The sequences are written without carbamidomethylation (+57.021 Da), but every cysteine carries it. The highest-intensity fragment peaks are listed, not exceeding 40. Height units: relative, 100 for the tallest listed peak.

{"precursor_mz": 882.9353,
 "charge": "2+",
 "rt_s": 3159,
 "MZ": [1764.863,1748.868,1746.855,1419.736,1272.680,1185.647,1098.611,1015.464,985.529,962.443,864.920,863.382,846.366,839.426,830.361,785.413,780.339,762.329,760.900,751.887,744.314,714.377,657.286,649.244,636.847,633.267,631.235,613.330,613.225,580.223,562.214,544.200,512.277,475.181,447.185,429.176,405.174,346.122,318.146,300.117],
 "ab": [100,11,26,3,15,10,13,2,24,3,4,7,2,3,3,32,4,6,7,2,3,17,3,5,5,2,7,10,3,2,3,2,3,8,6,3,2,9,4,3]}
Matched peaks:
346.122	b3
475.181	b4-H2O
512.277	y4
562.214	b5-H2O
580.223	b5
613.330	y5
636.847	y12++
649.244	b6-H2O
714.377	y6
751.887	y14-H2O++
760.900	y14++
762.329	b7-H2O
780.339	b7
785.413	y7
863.382	b8-H2O
962.443	b9-H2O
985.529	y9
1098.611	y10
1185.647	y11
1272.680	y12
1419.736	y13
1764.863	precursor
Call: EDTFSSLTVATTVEHK - 99%
Calculated monoisotopic mass: 1763.8578 Da | Error: -1.0 ppm | Share of listed intensity explained: 76% | Neutral mass: 1763.856 Da

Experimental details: Protease used: trypsin. MS instrument: timsTOF Pro.